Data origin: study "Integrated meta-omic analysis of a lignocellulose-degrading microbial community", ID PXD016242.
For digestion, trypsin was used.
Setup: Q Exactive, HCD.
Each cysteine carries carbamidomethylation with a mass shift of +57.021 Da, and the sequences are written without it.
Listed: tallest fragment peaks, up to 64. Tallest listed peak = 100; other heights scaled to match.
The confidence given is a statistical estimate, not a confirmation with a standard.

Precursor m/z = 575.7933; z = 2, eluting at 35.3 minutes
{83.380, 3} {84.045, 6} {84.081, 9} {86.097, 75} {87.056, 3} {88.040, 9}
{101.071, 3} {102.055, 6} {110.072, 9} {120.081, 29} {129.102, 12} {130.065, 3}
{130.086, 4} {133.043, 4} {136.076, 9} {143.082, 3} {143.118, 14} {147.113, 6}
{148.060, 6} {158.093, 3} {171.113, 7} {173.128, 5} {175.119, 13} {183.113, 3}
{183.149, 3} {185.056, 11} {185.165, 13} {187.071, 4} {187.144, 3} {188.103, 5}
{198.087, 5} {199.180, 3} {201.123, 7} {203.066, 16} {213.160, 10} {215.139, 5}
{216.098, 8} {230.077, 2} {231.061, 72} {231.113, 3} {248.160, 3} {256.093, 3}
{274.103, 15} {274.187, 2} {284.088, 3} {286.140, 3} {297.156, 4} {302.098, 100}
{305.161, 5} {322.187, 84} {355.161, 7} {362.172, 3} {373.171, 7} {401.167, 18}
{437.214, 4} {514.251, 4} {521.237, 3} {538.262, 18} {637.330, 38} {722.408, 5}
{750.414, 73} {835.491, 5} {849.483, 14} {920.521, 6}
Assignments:
y1 +R: 175.119
y2 +F: 322.187
y3 +D: 437.214
y4 +T: 538.262
y5 +V: 637.330
y6 +L: 750.414
y7 +V: 849.483
y8 +A: 920.521
b2 +DD: 231.061
b3 +A: 302.098
b4 +V: 401.167
b5 +L: 514.251
y1-NH3: 158.093
y2-NH3: 305.161
y4-NH3: 521.237
b3-H2O: 284.088
a1: 88.040
a2: 203.066
a3: 274.103
a4: 373.171
int. AV-CO: 143.118
int. AV: 171.113
int. VT-CO: 173.128
int. VT-H2O: 183.113
int. VL-CO: 185.165
int. DA: 187.071
int. VT: 201.123
int. VL: 213.160
int. DAV: 286.140
imm. L/I: 86.097
imm. F: 120.081
Top candidate: DDAVLVTDFR (prob. 99%)
Modified residues: none
Formula: C50H79N13O18
Error: +4.7 ppm
Backbone bonds with an ion: 8 of 9
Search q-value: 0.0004
Protein: Peptidase M24 (Cthe_0848, A3DDQ4)
Organism: Acetivibrio thermocellus
Precursor neutral mass: 1149.572 Da
Order taken from the database: none